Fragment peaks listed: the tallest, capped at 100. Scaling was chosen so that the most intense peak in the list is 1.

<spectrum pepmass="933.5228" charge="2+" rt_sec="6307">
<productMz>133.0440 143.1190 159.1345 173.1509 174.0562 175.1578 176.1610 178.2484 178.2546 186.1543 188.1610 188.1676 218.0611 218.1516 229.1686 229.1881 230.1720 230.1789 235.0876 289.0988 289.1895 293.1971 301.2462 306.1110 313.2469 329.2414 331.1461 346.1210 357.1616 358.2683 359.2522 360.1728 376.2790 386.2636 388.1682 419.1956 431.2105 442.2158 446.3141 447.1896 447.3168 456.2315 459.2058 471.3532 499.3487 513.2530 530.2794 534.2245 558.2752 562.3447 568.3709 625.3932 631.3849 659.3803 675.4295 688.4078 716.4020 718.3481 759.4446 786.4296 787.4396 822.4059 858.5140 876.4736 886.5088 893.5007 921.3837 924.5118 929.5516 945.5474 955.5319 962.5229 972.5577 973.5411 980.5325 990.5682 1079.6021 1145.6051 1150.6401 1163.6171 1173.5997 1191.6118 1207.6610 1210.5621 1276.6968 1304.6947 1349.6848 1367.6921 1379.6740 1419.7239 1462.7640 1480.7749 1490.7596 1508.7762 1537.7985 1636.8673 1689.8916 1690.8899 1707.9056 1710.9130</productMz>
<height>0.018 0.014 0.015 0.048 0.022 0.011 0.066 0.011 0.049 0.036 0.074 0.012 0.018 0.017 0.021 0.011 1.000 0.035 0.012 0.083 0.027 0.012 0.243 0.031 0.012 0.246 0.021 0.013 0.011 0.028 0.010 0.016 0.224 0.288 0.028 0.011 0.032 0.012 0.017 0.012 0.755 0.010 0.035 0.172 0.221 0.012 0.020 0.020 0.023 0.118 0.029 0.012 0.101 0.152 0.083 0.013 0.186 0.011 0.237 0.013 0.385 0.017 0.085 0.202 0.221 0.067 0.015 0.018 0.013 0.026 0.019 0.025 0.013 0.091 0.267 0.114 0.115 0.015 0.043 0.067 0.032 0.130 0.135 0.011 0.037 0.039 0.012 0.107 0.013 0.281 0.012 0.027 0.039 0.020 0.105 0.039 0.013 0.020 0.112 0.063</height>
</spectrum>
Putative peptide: [+229.1629]-VGLC[+57.0215]GAVSW[+31.9898]LDAK[+229.1629] [highly likely]
Chemical formula: C77[13C]8H138N18[15N]2O24S; Theoretical neutral mass: 1865.0123 Da; Mass error: +10.1 ppm; Share of listed intensity explained: 85%; Source protein: CO-methylating acetyl-CoA synthase (Dhaf_2797, B8FXA2); Location: 522-534; Organism: Desulfitobacterium hafniense; Precursor neutral mass: 1865.031 Da; Order not shown by the fragments: none
Annotation:
* 133.0440 = imm(C(cam))
* 218.0611 = C[+57.0215]G internal
* 230.1720 = whole tag
* 289.0988 = C[+57.0215]GA internal
* 301.2462 = a(1)
* 306.1110 = SW[+31.9898] internal
* 329.2414 = b(1)
* 331.1461 = GLC[+57.0215] internal
* 358.2683 = a(2)
* 359.2522 = y(1)-NH3
* 376.2790 = y(1)
* 386.2636 = b(2)
* 388.1682 = GLC[+57.0215]G internal
* 419.1956 = SW[+31.9898]L internal
* 447.1896 = W[+31.9898]LD internal
* 447.3168 = y(2)
* 471.3532 = a(3)
* 499.3487 = b(3)
* 534.2245 = SW[+31.9898]LD internal
* 562.3447 = y(3)
* 631.3849 = a(4)
* 659.3803 = b(4)
* 675.4295 = y(4)
* 688.4078 = a(5)
* 716.4020 = b(5)
* 759.4446 = a(6)
* 787.4396 = b(6)
* 858.5140 = a(7)
* 876.4736 = y(5)-NH3
* 886.5088 = b(7)
* 893.5007 = y(5)
* 924.5118 = parent-H2O^2
* 945.5474 = a(8)
* 955.5319 = b(8)-H2O
* 962.5229 = y(6)-H2O
* 973.5411 = b(8)
* 980.5325 = y(6)
* 1079.6021 = y(7)
* 1150.6401 = y(8)
* 1163.6171 = a(9)
* 1173.5997 = b(9)-H2O
* 1191.6118 = b(9)
* 1207.6610 = y(9)
* 1276.6968 = a(10)
* 1304.6947 = b(10)
* 1349.6848 = y(10)-H2O
* 1367.6921 = y(10)
* 1419.7239 = b(11)
* 1462.7640 = y(11)-H2O
* 1480.7749 = y(11)
* 1490.7596 = b(12)
* 1537.7985 = y(12)

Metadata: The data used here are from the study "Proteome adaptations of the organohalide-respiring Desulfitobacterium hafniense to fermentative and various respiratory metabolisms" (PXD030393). Material from Desulfitobacterium hafniense DCB-2 was analysed. Experimental condition: strain: DCB-2; material: cells; extract: OFF-Gel peptide fraction; fraction: 07. The peptides come from proteins digested with trypsin. Spectra were acquired by HCD fragmentation; the instrument was Orbitrap Fusion Lumos.